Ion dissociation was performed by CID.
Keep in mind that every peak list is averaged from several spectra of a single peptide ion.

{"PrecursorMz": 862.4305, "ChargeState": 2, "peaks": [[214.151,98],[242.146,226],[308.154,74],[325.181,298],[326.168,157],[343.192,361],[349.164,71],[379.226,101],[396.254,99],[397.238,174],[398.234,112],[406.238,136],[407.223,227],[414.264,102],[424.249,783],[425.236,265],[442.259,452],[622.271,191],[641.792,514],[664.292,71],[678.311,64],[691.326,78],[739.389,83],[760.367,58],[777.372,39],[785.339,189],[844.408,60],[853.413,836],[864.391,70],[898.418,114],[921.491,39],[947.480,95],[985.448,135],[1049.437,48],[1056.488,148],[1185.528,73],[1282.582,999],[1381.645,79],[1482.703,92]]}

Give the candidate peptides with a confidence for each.
* QLTVPEASLYSWDSK - very high

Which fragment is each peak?
349.164 = y3, 622.271 = y5, 785.339 = y6, 898.418 = y7, 985.448 = y8, 1056.488 = y9, 1185.528 = y10, 1282.582 = y11, 641.792 = y11^2+, 1381.645 = y12, 691.326 = y12^2+, 1482.703 = y13, 242.146 = b2, 343.192 = b3, 442.259 = b4, 739.389 = b7, 325.181 = b3-18, 326.168 = b3-17, 424.249 = b4-18, 425.236 = b4-17, 921.491 = b9-18, 214.151 = a2, 414.264 = a4, 853.413 = prec-18^2+

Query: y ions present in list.
y3, y5, y6, y7, y8, y9, y10, y11, y12 and y13.

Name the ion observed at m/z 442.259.
Assignment for m/z 442.259: b4, i.e. the first 4 residues (QLTV), charge 1+.

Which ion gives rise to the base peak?
The ion observed at m/z 1282.582 is y11. It represents the last 11 residues (PEASLYSWDSK), charge 1+.

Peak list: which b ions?
b2, b3, b4 and b7.